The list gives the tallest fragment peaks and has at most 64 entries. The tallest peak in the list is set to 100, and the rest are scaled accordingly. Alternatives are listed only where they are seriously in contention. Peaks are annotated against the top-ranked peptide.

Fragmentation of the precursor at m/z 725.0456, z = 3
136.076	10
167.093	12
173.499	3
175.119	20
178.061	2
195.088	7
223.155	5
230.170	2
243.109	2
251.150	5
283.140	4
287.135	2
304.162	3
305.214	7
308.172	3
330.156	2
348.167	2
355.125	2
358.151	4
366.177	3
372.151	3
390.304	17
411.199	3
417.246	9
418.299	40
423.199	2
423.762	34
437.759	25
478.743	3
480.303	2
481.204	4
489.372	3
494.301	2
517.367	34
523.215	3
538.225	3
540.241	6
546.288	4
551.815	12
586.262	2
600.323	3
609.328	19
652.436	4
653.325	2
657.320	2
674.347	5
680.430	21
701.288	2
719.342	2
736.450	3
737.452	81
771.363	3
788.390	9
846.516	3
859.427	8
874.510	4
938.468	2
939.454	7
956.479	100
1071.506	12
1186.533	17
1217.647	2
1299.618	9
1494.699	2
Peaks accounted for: 956.479 -> y_8+, 737.452 -> b_4+, 418.299 -> b_1+, 517.367 -> b_2+, 437.759 -> b_5++, 680.430 -> b_3+, 175.119 -> y_1+, 609.328 -> b_8++, 390.304 -> a_1+, 1186.533 -> y_10+, 167.093 -> GH-CO internal, 551.815 -> b_7++, 1071.506 -> y_9+, 136.076 -> Y immonium, 788.390 -> y_6+, 417.246 -> y_3+, 1299.618 -> y_11+, 859.427 -> y_7+, 195.088 -> GH internal, 939.454 -> y_8-NH3+, 305.214 -> whole tag, 540.241 -> PANQE internal, 251.150 -> HL internal, 674.347 -> y_5+, 223.155 -> HL-CO internal, 481.204 -> HLDD internal, 283.140 -> PAN internal, 546.288 -> y_4+, 358.151 -> YGH internal, 652.436 -> a_3+, 874.510 -> b_5+, 304.162 -> y_2+, 600.323 -> b_8-H2O++, 489.372 -> a_2+, 411.199 -> PANQ internal, 846.516 -> a_5+, 366.177 -> HLD internal, 771.363 -> y_6-NH3+, 372.151 -> NQE internal, 308.172 -> GHL internal, 478.743 -> y_8++, 653.325 -> PANQEI internal, 243.109 -> NQ internal, 423.199 -> GHLD internal, 287.135 -> y_2-NH3+, 494.301 -> b_6++, 938.468 -> y_8-H2O+, 657.320 -> y_5-NH3+, 1217.647 -> b_8+
Best candidate: (tmtpro)-IVYGHLDDPANQEIER
P(correct): 0.99
Other possibilities: none
Formula: C89[13C]7H150N24[15N]2O31
Protein: Aconitate hydratase, mitochondrial (Aco2, Q9ER34)
Precursor neutral mass: 2172.115 Da
Order not shown by the fragments: none

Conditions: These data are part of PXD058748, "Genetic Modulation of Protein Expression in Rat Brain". Species sampled: Rattus norvegicus. Experimental condition: material: whole brain. The protease used was trypsin. MS instrument: Orbitrap Fusion | fragmentation: HCD.